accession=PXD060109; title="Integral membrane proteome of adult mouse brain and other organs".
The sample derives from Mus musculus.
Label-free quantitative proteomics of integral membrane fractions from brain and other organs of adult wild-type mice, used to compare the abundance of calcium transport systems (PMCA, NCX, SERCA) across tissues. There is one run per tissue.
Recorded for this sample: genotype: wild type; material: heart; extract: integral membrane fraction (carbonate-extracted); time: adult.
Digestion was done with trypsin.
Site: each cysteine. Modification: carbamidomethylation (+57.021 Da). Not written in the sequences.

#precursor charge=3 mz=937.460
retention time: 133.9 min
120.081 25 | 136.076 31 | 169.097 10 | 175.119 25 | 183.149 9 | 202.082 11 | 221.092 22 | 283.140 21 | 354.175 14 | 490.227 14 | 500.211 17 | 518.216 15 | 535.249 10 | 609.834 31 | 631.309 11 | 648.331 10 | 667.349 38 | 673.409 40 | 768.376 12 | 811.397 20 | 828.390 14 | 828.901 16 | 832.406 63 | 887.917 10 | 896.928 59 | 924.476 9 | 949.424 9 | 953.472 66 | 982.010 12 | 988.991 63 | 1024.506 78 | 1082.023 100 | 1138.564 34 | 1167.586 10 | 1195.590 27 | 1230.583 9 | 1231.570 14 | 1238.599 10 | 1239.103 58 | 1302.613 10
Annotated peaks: 175.119 -> y1, 673.409 -> y6, 609.834 -> y11^2, 667.349 -> y12^2, 768.376 -> y14^2, 832.406 -> y16^2, 896.928 -> y17^2, 953.472 -> y18^2, 988.991 -> y19^2, 1024.506 -> y20^2, 1082.023 -> y21^2, 1138.564 -> y22^2, 1195.590 -> y23^2, 1239.103 -> y24^2, 221.092 -> b2, 535.249 -> b5, 648.331 -> b6, 887.917 -> y17-H2O^2, 1230.583 -> y24-NH3^2, 631.309 -> b6-NH3, 202.082 -> internal SN, 136.076 -> immonium Y
Peptide: YGISNLDAAIEGASDDMTVVDAASLRR, near certain
PTMs: none
Matched intensity: 76%
Bonds covered: 15 of 26
Protein: Mitochondrial fission factor (Mff, Q6PCP5)
Neutral mass: 2809.358 Da
Order not shown by the fragments: Y1-G2, G12-A13, S14-D15, M17-D21, A22-R26